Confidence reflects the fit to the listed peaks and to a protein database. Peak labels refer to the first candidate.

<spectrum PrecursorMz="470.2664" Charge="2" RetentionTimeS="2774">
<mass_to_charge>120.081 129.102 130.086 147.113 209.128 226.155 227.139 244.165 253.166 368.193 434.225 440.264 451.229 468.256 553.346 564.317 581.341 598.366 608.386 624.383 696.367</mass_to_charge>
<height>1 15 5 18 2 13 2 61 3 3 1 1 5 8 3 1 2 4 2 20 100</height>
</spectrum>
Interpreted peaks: y1 147.113, y2 244.165, b4 468.256, b5 581.341, b6 696.367, y1-H2O 129.102, y1-NH3 130.086, y2-H2O 226.155, y2-NH3 227.139, b4-NH3 451.229, b5-NH3 564.317, a4 440.264, a5 553.346
Suggested sequence: [Gln->pyro-Glu]-QSLRLDPK
P(correct): 99%
Modifications: cyclisation to pyroglutamate on the N-terminus; Elemental formula: C41H70N12O13; Monoisotopic mass: 938.5185 Da; Mass error: -0.3 ppm; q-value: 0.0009; Protein: Very-long-chain enoyl-CoA reductase (Tecr, Q9CY27); Organism: Mus musculus; Order taken from the database: Q1-R4

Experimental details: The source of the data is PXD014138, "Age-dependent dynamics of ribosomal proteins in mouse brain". Material from Mus musculus was analysed. Experimental condition: strain: CD-1 IGS. The proteins underwent trypsin digestion. The measurements were made on Orbitrap Fusion.